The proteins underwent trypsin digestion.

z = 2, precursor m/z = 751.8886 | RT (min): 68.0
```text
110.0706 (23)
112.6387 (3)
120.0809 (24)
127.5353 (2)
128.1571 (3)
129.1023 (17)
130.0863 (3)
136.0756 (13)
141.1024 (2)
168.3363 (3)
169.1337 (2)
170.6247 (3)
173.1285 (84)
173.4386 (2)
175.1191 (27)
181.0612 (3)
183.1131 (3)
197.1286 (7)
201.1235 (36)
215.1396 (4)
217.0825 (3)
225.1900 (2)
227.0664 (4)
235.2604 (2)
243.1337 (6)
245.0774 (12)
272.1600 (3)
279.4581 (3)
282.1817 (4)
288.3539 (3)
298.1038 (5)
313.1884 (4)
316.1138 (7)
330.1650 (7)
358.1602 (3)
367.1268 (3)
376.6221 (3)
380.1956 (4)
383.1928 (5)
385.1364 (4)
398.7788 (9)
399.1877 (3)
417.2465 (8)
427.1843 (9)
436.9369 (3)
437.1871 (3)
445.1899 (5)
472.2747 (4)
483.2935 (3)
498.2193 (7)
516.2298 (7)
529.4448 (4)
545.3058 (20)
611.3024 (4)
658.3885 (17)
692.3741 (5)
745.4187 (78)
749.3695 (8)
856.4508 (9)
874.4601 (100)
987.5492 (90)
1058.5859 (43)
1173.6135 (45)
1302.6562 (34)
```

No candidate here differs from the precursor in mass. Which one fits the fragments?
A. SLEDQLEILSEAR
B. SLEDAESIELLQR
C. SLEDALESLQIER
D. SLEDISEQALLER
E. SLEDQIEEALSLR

The answer is C.

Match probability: 99%
Fragment ions:
m/z 173.1285: a2
m/z 175.1191: y1
m/z 183.1131: b2-18
m/z 201.1235: b2
m/z 215.1396: internal LE-28
m/z 217.0825: internal ES
m/z 227.0664: internal ED-18
m/z 243.1337: internal LE
m/z 245.0774: internal ED
m/z 298.1038: internal EDA-18
m/z 316.1138: internal EDA
m/z 330.1650: b3
m/z 358.1602: internal LED
m/z 417.2465: y3
m/z 427.1843: b4-18
m/z 445.1899: b4
m/z 498.2193: b5-18
m/z 516.2298: b5
m/z 545.3058: y4
m/z 611.3024: b6-18
m/z 658.3885: y5
m/z 745.4187: y6
m/z 856.4508: y7-18
m/z 874.4601: y7
m/z 987.5492: y8
m/z 1058.5859: y9
m/z 1173.6135: y10
m/z 1302.6562: y11